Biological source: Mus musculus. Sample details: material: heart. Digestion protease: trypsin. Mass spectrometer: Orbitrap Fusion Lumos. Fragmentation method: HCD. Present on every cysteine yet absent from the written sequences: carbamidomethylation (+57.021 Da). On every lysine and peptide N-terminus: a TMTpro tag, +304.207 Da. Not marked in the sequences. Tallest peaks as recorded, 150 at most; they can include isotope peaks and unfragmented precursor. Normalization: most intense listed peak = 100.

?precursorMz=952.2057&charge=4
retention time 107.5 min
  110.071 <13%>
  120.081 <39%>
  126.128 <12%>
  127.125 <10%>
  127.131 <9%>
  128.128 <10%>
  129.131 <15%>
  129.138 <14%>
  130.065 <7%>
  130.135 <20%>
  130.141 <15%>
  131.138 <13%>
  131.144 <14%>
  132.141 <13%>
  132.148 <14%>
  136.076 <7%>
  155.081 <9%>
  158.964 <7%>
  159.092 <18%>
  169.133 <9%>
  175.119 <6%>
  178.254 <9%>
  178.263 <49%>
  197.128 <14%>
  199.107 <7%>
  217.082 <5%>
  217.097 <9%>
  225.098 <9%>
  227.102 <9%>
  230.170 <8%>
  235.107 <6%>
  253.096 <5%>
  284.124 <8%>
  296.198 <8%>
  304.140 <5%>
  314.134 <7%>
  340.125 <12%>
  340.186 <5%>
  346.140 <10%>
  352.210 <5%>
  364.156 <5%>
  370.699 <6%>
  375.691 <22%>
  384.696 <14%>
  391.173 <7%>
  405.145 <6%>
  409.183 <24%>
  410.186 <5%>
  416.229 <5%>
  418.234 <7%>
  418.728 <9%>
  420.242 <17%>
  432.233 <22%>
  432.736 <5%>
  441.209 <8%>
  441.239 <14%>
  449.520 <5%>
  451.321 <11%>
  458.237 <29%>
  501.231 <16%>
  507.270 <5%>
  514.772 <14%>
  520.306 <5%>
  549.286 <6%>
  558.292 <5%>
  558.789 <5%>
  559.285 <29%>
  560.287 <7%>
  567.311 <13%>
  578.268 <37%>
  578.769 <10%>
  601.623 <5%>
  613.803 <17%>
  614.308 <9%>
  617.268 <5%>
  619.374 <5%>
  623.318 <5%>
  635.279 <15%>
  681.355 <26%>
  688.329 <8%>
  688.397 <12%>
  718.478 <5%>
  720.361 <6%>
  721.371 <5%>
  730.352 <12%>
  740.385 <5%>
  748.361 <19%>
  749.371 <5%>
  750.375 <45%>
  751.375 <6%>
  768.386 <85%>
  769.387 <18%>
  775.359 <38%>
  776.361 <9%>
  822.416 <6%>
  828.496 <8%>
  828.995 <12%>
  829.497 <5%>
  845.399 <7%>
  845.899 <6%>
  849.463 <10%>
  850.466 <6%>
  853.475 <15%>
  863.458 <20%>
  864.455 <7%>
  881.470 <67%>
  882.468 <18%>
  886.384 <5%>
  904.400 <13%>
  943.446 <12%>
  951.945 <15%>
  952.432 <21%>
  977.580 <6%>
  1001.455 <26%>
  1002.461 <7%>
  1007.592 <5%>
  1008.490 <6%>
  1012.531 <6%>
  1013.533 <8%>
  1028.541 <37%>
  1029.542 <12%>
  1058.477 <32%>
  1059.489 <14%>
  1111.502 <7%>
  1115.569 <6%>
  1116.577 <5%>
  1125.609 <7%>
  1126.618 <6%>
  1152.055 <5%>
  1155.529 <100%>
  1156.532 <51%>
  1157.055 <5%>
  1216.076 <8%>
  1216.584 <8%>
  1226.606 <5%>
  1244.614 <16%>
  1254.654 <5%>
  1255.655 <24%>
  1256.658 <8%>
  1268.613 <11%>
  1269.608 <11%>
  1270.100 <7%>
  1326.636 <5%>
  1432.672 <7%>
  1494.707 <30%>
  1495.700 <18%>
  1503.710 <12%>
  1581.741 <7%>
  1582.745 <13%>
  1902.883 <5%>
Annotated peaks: y1 at 175.12, y4 at 458.24, y5 at 559.29, y6 at 688.33, y7 at 775.36, y8 at 904.40, y9 at 1001.46, y9++ at 501.23, y10 at 1058.48, y11 at 1155.53, y11++ at 578.27, y12 at 1268.61, y14 at 1494.71, y15 at 1581.74, y18 at 1902.88, y19++ at 1008.49, y21++ at 1152.06, y23++ at 1216.08, b1 at 420.24, b2 at 567.31, b3 at 681.36, b4 at 768.39, b5 at 881.47, b6 at 1028.54, b7 at 1115.57, b8 at 1244.61, b10 at 1432.67, b11 at 1503.71, y4-NH3 at 441.21, y8-H2O at 886.38, b4-H2O at 750.38, b5-H2O at 863.46, b8-H2O at 1226.61, a4 at 740.39, a5 at 853.48, internal PG at 155.08, internal TP at 199.11, internal SE at 217.08, internal FS-H2O at 217.10, internal SH at 225.10, internal PE at 227.10, internal FS at 235.11, internal GPE at 284.12, internal SPE at 314.13, internal PEL at 340.19, internal SEMG at 405.15, internal PSHS at 409.18, internal PSHSPE at 635.28, imm. H at 110.07, imm. F at 120.08, imm. W at 159.09, tag reporter at 126.13, tag reporter at 127.13, tag reporter at 127.13, tag reporter at 128.13, tag reporter at 129.13, tag reporter at 129.14, tag reporter at 130.14, tag reporter at 130.14, tag reporter at 131.14, tag reporter at 131.14, tag reporter at 132.14, tag reporter at 132.15, internal PSHS M+1 at 410.19, y5 M+1 at 560.29, y11++ M+1 at 578.77, b4-H2O M+1 at 751.38, b4 M+1 at 769.39, y7 M+1 at 776.36, b5-H2O M+1 at 864.46, b5 M+1 at 882.47, y9 M+1 at 1002.46, b6 M+1 at 1029.54, y10 M+1 at 1059.49, b7 M+1 at 1116.58, y11 M+1 at 1156.53, y23++ M+1 at 1216.58, y12 M+1 at 1269.61, y14 M+1 at 1495.70, y15 M+1 at 1582.75
Assignment: DFNSIFSEMGAWTLPSHSPELPGPESETPGER
Estimated probability: 99%
Chemical formula: C162[13C]7H250N40[15N]2O56S; Calculated mass: 3804.7902 Da; Bonds covered: 25 of 31; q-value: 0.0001; Species: Mus musculus